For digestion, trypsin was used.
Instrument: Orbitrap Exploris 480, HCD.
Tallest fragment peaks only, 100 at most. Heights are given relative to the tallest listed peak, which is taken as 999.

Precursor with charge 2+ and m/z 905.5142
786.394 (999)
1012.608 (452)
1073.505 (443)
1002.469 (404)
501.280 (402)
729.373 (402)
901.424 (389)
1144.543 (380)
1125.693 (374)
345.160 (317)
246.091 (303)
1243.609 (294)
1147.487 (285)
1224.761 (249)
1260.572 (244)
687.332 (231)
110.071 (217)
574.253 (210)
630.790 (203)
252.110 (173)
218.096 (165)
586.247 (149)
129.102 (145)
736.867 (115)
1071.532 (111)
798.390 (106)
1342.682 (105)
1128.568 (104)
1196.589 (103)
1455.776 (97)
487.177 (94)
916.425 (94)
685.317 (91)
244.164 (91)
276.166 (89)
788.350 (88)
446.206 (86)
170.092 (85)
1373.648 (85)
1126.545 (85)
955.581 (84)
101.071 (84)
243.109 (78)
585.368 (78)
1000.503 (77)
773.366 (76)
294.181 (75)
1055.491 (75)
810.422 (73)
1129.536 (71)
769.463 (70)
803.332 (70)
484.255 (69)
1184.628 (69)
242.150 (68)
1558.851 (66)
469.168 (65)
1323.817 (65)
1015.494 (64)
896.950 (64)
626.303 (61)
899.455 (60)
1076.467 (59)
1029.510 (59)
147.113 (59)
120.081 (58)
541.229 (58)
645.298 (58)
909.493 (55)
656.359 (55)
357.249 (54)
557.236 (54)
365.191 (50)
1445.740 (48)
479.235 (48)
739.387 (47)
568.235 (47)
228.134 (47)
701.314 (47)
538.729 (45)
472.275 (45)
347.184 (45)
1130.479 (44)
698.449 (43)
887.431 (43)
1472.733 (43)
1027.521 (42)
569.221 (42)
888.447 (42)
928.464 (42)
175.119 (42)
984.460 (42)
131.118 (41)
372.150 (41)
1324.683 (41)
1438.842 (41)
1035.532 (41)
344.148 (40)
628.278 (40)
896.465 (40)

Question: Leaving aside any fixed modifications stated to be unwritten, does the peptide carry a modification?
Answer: No, none.

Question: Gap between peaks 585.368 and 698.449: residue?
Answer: The residue matching the gap of 113.081 is leucine or isoleucine (L/I), residue mass 113.084.

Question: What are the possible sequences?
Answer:
- GGQEDVVLGGSLILDLPK, 0.90

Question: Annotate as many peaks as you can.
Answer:
Imm-Q	101.071
y1-H2O	129.102
y1	147.113
b3	243.109
y2	244.164
y3	357.249
b4	372.150
b5-H2O	469.168
y4	472.275
b5	487.177
b6-H2O	568.235
b6-NH3	569.221
y5	585.368
b6	586.247
b7	685.317
y6	698.449
b8	798.390
y9	955.581
y10	1012.608
y11	1125.693
y12	1224.761
y13	1323.817
y14	1438.842

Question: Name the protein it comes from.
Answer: Putative membrane protein (Celly_1321, F0RHA7, Cellulophaga lytica), residues 219 to 236.

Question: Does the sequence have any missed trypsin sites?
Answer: No, none.